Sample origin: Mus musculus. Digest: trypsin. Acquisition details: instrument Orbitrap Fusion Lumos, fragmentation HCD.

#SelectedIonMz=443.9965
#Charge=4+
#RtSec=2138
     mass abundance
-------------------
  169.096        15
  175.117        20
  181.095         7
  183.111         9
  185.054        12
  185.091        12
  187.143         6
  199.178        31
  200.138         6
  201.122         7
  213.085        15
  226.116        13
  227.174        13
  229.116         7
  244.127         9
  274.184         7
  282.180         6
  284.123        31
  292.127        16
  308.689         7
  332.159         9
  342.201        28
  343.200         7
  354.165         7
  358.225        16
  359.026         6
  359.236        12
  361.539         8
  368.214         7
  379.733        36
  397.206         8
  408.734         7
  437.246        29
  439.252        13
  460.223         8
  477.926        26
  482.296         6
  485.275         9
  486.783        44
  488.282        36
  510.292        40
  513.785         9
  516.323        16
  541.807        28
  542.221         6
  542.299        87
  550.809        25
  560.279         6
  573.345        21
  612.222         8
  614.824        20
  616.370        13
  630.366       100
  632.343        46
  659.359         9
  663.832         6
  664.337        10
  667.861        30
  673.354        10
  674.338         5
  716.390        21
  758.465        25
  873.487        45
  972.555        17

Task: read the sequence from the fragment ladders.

The neutral mass calculated from the precursor m/z 443.9965 and charge 4+ is 1771.957 Da.

y ions in order from the C-terminus, measured from water plus a proton (19.018):
y1 175.117: +156.099 = R
y2 274.184: +99.067 = V
y? 516.323: +242.139 = a gap that could be E + L/I, or K + N
y? 573.345: +57.022 = G
y? 630.366: +57.021 = G
y? 758.465: +128.099 = K
y? 873.487: +115.022 = D
y? 972.555: +99.068 = V
From the last y ion to the whole peptide (MH+): 800.41 = a stretch that the mass alone does not identify

b series read N-terminus first; origin at a proton (1.007):
b2 227.174: +226.167 = tentatively L/I + L/I
b3 342.201: +115.027 = D
b4 439.252: +97.051 = P
b5 510.292: +71.040 = A
b6 673.354: +163.062 = Y

Between the cleavages of b 673.354 and y 972.555, by the precursor mass: 128.06 = Q

Combined: [226.167 Da]DPAYQVDKGG[242.139 Da]VR. These steps give only the mass of each gap.

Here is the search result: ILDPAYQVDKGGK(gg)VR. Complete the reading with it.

226.167 Da is IL, whose residues add up to 226.168.
242.139 Da is K(gg), whose residues add up to 242.138.
Total: 1771.958 Da calculated, 1771.957 Da from the precursor.

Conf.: 0.99
Fragment matches: y5 630.366, y9-NH3++ 542.299, y10++ 632.343, y7 873.487, y8++ 486.783, b5 510.292, y6++ 379.733, int. DPA 284.123, a2 199.178, y11++ 667.861, y7++ 437.246, b3 342.201, y9-H2O++ 541.807, y12+++ 477.926, y6 758.465, y9++ 550.809, y4 573.345, y12++ 716.390, y1 175.117, y8 972.555, y3 516.323, int. YQ 292.127, int. PA 169.096, int. DP 213.085, b4 439.252, b2 227.174, int. DP-CO 185.091, b6 673.354, int. PAY 332.159, int. DK 244.127, int. LDPA 397.206, int. LD-CO 201.122, y2 274.184, int. LD 229.116, a5 482.296